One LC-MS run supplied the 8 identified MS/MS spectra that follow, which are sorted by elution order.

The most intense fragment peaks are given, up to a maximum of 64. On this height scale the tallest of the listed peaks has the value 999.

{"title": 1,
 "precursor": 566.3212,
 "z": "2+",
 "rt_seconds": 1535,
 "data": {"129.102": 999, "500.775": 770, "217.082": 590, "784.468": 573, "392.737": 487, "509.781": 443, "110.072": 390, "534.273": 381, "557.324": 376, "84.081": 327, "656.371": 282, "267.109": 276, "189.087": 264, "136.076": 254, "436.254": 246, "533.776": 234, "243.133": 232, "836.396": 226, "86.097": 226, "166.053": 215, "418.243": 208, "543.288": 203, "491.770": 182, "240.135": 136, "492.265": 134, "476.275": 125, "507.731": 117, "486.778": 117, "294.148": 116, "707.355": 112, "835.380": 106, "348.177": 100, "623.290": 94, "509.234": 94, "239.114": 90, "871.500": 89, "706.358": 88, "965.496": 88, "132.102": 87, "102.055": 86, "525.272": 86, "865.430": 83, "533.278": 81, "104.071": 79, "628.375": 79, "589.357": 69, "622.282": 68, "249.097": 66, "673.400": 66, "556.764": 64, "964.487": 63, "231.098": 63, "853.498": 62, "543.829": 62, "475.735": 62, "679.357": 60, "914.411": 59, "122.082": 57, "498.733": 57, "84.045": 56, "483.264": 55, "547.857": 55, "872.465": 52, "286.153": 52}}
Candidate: REKEIKSEL, probability 99%
Formula: C48H86N14O17 | Monoisotopic mass: 1130.6295 Da | Precursor error: -1.5 ppm | Residues whose order the peaks leave open: R1-E2, K3-E4
Annotated peaks: b8^2+ 500.775, b6 784.468, b6^2+ 392.737, K-17 immonium 84.081, b5 656.371, b7^2+ 436.254, y2-18 243.133, L/I immonium 86.097, b4 543.288, b8-18^2+ 491.770, b8-17^2+ 492.265, y4 476.275, y3 348.177, b7 871.500, y1 132.102, E immonium 102.055, a5 628.375, y5 589.357, E-18 immonium 84.045, b2 286.153

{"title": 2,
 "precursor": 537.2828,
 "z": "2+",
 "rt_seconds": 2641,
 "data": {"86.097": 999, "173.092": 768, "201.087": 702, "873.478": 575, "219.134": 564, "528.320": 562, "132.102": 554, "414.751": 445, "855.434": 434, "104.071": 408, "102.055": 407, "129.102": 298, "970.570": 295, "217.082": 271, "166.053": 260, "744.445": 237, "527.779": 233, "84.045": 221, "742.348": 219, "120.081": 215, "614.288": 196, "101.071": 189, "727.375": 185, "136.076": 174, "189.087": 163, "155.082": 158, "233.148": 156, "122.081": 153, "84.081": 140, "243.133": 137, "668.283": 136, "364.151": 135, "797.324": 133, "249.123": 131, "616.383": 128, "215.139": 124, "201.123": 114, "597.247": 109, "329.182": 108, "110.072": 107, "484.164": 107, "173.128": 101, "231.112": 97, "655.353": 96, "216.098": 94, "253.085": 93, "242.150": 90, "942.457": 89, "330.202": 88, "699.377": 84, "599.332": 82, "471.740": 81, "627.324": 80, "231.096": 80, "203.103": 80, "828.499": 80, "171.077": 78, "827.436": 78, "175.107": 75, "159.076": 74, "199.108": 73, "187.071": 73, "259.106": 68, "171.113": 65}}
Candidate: AEEQRIQSL, probability 99%
Formula: C44H76N14O17 | Monoisotopic mass: 1072.5513 Da | Precursor error: -0.2 ppm | Residues whose order the peaks leave open: A1-E2, E3-Q4
Annotated peaks: L/I immonium 86.097, a2 173.092, b2 201.087, y7 873.478, y2 219.134, y1 132.102, b7 855.434, E immonium 102.055, E-18 immonium 84.045, b5 614.288, Q immonium 101.071, b6 727.375, y5 616.383, y2-18 201.123, y3-18 329.182, QS internal 216.098, IQ internal 242.150, b8 942.457, a6 699.377, b8^2+ 471.740, a7 827.436

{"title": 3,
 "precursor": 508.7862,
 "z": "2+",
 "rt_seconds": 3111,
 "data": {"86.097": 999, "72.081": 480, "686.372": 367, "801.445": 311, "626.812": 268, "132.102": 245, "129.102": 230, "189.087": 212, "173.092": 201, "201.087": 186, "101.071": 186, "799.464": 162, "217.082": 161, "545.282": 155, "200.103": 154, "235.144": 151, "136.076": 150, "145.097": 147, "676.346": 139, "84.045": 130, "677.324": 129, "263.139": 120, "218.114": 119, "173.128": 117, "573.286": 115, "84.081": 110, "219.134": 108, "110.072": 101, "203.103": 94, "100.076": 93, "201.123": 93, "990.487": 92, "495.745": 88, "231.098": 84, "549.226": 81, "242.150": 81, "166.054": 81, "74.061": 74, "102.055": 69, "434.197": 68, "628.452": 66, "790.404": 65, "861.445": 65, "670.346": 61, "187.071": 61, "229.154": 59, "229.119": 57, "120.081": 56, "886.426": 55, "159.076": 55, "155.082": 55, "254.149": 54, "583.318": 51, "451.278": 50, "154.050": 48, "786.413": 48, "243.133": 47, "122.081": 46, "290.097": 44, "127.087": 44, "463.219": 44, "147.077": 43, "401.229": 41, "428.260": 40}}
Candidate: KESEVLLQA, probability 90%
Formula: C44H77N11O16 | Monoisotopic mass: 1015.5550 Da | Precursor error: +2.8 ppm | Residues whose order the peaks leave open: K1-V5, Q8-A9
Annotated peaks: L/I immonium 86.097, V immonium 72.081, b6 686.372, y2-17 201.087, Q immonium 101.071, b7 799.464, y2-18 200.103, E-18 immonium 84.045, y2 218.114, b5 573.286, K-17 immonium 84.081, E immonium 102.055

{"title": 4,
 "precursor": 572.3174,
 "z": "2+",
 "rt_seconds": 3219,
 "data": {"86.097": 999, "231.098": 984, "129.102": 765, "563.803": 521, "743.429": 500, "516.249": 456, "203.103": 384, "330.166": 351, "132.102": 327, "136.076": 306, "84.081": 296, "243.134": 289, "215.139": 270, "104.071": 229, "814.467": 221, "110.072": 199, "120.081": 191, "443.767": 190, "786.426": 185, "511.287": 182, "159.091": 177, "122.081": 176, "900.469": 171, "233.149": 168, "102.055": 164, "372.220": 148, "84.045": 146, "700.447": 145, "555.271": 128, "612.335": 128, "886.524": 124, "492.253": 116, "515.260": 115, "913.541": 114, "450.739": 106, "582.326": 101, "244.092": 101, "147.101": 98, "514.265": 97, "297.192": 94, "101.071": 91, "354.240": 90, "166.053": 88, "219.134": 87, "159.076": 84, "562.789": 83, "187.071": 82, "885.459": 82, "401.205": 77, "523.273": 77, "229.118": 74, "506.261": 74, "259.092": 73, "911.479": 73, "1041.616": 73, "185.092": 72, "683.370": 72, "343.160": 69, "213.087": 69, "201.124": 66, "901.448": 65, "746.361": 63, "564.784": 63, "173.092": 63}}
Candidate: TEVAPAKDVTL, probability 99%
Formula: C50H86N12O18 | Monoisotopic mass: 1142.6183 Da | Precursor error: +1.7 ppm | Residues whose order the peaks leave open: T1-E2, P5-V9
Annotated peaks: L/I immonium 86.097, b2 231.098, parent-17^2+ 563.803, y7 743.429, a2 203.103, b3 330.166, y1 132.102, K-17 immonium 84.081, y2-18 215.139, y8 814.467, PAKDV internal 511.287, y2 233.149, E immonium 102.055, y7^2+ 372.220, E-18 immonium 84.045, PAKDVT internal 612.335, y9 913.541, PAK internal 297.192, b4 401.205, EV internal 229.118, b9 911.479, b2-18 213.087, VT internal 201.124

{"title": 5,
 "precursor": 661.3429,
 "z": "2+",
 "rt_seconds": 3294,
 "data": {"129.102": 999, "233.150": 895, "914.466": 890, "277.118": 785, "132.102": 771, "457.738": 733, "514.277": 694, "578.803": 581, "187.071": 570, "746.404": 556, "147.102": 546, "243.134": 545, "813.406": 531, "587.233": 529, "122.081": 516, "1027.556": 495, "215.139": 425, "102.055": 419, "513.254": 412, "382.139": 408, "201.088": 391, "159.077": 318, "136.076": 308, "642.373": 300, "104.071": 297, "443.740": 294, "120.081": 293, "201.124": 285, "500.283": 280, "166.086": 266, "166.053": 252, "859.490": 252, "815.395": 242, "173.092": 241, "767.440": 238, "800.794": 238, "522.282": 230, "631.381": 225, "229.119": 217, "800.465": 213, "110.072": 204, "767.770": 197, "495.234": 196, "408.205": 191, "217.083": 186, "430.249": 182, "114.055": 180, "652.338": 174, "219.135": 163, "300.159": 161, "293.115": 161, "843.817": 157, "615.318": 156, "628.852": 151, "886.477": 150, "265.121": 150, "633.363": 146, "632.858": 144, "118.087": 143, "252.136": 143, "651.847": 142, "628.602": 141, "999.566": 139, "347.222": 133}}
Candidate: KERTNEGVIEF, probability 90%
Formula: C57H92N16O20 | Monoisotopic mass: 1320.6674 Da | Precursor error: +2.9 ppm | Residues whose order the peaks leave open: K1-G7
Annotated peaks: b8 914.466, y2-18 277.118, b8^2+ 457.738, b9^2+ 514.277, b10^2+ 578.803, b9 1027.556, E immonium 102.055, F immonium 120.081, y1 166.086, b7 815.395, y3 408.205, parent-18^2+ 652.338, a8 886.477

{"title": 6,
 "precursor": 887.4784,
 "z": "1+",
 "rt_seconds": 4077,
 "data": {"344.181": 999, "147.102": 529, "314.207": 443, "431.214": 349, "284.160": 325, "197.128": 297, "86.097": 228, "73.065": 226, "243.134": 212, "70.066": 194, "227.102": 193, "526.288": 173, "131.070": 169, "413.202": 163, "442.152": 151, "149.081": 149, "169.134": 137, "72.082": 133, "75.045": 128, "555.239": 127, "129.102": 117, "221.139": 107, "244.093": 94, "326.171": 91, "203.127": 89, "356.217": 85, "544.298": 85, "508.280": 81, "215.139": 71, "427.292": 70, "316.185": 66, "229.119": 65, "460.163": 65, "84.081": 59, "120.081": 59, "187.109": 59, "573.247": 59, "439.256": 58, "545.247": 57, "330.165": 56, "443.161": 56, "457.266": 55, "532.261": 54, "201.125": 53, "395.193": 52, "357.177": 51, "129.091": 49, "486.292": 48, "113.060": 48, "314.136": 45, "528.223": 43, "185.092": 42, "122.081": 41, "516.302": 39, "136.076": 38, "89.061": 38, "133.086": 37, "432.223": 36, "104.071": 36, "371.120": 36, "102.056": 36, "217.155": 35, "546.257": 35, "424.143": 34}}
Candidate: LEITSPEV, probability 90%
Formula: C39H66N8O15 | Monoisotopic mass: 886.4648 Da | Precursor error: +7.2 ppm | Residues whose order the peaks leave open: L1-E2, P6-V8
Annotated peaks: y3 344.181, y4 431.214, L/I immonium 86.097, b2 243.134, P immonium 70.066, b5-18 526.288, y4-18 413.202, V immonium 72.082, y3-18 326.171, b3 356.217, b5 544.298, a2 215.139, y2-18 229.119, b4-18 439.256, b4 457.266, y5 532.261, SPE internal 314.136, a5 516.302, E immonium 102.056

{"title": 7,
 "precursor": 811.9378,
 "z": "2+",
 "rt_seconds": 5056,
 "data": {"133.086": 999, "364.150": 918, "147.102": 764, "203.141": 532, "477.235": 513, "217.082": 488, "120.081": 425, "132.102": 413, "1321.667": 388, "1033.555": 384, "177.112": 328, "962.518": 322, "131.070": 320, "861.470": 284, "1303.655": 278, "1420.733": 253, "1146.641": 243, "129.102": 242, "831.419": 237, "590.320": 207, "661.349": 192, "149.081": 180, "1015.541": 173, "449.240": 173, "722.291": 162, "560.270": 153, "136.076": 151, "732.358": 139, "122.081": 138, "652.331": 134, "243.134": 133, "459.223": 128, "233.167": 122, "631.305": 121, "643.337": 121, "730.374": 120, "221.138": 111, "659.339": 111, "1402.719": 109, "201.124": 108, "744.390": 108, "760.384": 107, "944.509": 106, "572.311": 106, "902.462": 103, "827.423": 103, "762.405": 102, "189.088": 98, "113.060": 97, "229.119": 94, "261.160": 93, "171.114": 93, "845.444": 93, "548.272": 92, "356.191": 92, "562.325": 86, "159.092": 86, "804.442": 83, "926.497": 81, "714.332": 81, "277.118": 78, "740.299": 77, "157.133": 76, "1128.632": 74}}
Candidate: SEFILATGSADKTVAL, probability 99%
Formula: C72H119N17O25 | Monoisotopic mass: 1621.8563 Da | Precursor error: +2.9 ppm | Residues whose order the peaks leave open: S1-E2, S9-T13
Annotated peaks: b3 364.150, y2 203.141, b4 477.235, b2 217.082, F immonium 120.081, y1 132.102, b13 1321.667, y11 1033.555, y10 962.518, y9 861.470, b13-18 1303.655, b14 1420.733, y12 1146.641, b5 590.320, y11-18 1015.541, a4 449.240, b13-18^2+ 652.331, b4-18 459.223, FI-28 internal 233.167, b14-18 1402.719, TV internal 201.124, b7-18 744.390, y10-18 944.509, b5-18 572.311, b7 762.405, a2 189.088, FI internal 261.160, VA internal 171.114, a5 562.325, y8 804.442, EF internal 277.118, y12-18 1128.632

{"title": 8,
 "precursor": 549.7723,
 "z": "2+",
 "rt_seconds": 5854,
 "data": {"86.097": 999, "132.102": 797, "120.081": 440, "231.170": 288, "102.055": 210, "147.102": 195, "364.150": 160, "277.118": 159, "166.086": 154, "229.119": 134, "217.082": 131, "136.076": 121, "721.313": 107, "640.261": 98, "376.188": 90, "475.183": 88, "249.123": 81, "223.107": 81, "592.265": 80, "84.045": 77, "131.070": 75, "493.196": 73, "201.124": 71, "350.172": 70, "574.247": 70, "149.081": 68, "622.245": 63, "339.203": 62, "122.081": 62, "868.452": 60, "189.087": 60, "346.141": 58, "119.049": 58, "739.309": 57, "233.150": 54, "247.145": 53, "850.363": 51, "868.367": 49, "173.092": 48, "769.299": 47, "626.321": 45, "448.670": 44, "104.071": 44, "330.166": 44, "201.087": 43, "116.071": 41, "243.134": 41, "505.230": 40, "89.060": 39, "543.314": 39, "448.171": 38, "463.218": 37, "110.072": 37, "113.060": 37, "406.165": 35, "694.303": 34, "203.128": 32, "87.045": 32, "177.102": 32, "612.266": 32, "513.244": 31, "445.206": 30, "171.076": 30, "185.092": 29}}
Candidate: FESEFVEVL, probability 99%
Formula: C52H75N9O17 | Monoisotopic mass: 1097.5281 Da | Precursor error: +1.8 ppm | Residues whose order the peaks leave open: F1-E2, V6-E7
Annotated peaks: L/I immonium 86.097, y1 132.102, F immonium 120.081, y2 231.170, E immonium 102.055, b3 364.150, b2 277.118, VE internal 229.119, ES internal 217.082, b6-18 721.313, b5 640.261, EFV internal 376.188, b4-18 475.183, a2 249.123, E-18 immonium 84.045, b4 493.196, VE-28 internal 201.124, b5-18 622.245, ES-28 internal 189.087, b3-18 346.141, FV internal 247.145, b7-18 850.363, b7 868.367, EFVE internal 505.230, SEFV internal 463.218, a5 612.266

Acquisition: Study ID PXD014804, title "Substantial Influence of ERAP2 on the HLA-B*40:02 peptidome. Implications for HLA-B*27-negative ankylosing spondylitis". The sample was prepared from Homo sapiens. Experimental condition: strain: HMy2.C1R transfected with HLA-B*40:02; material: B lymphoblastoid cells; extract: HLA class I-bound peptides (W6/32 immunoaffinity, acid elution). A protease was not used on the sample before the peptides were measured. The spectra come from Q Exactive, and fragmentation was by HCD.